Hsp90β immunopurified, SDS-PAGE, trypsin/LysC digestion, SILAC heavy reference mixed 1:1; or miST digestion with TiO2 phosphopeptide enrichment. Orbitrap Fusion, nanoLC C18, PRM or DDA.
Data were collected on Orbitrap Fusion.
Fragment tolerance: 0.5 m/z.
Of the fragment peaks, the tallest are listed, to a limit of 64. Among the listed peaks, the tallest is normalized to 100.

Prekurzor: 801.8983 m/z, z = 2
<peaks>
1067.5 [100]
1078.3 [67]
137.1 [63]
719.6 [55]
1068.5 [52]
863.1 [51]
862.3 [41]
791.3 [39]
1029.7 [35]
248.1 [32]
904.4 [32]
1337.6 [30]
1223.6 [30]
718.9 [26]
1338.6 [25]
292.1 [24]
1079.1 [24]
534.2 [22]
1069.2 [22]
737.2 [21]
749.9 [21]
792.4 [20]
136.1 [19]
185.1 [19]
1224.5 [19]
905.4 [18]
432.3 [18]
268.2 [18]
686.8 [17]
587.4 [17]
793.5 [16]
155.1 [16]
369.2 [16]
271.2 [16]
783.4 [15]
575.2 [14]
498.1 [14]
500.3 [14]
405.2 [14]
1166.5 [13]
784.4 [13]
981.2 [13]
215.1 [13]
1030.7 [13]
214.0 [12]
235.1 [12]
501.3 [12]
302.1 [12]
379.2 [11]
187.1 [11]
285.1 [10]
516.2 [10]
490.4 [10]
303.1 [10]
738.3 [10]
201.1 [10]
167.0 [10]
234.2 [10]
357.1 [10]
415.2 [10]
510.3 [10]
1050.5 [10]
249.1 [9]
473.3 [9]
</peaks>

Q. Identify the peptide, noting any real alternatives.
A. EK(+8)NGVYISEENFR(+10), probability 0.99

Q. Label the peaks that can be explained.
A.
- 136.1: Y immonium
- 167.0: y1-H2O
- 185.1: y1
- 248.1: b2-H2O
- 534.2: y8++
- 575.2: y4
- 737.2: y12++
- 791.3: y6
- 792.4: y6 iso1
- 904.4: y7
- 905.4: y7 iso1
- 1050.5: y8-NH3
- 1067.5: y8
- 1068.5: y8 iso1
- 1166.5: y9
- 1223.6: y10
- 1224.5: y10 iso1
- 1337.6: y11
- 1338.6: y11 iso1

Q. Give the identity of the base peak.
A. Ion: y8. m/z: 1067.5. Corresponds to the last 8 residues (YISEENFR), charge 1+.

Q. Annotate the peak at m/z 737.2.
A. The peak at m/z 737.2 comes from y12++, that is, the last 12 residues (KNGVYISEENFR), charge 2+.

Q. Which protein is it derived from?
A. Kinesin-like protein KIF11 (KIF11, P52732), residues 394 to 406.

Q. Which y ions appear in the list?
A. y1, y4, y6, y7, y8, y9, y10, y11 and y12.